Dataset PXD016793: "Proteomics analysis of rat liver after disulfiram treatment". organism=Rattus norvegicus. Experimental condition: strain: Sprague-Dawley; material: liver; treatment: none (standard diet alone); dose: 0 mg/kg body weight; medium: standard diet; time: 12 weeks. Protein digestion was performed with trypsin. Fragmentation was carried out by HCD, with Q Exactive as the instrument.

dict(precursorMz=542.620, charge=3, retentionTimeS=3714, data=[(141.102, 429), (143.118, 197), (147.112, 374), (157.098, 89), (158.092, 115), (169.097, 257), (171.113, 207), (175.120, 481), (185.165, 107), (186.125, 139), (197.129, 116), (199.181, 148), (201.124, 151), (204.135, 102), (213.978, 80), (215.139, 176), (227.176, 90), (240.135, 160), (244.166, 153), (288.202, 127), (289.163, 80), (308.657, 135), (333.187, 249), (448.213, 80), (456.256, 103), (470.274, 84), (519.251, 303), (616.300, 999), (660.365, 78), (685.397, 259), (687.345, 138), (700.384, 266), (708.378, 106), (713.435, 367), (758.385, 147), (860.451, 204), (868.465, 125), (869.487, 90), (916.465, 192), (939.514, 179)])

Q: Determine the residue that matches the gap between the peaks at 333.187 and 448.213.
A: Delta = 115.026; match: aspartate (D) (residue mass 115.027).

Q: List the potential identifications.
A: IKTDELPAAAPADSAR 99%

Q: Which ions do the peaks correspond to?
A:
ion	m/z
internal-PA-CO	141.102
y1-NH3	158.092
internal-PA	169.097
y1	175.120
internal-PAA	240.135
y6 2+	308.657
y3	333.187
y4	448.213
y5	519.251
y6	616.300
y7	687.345
b6	700.384
y8	758.385
b8	868.465
b9	939.514

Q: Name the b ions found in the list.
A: b6, b8 and b9.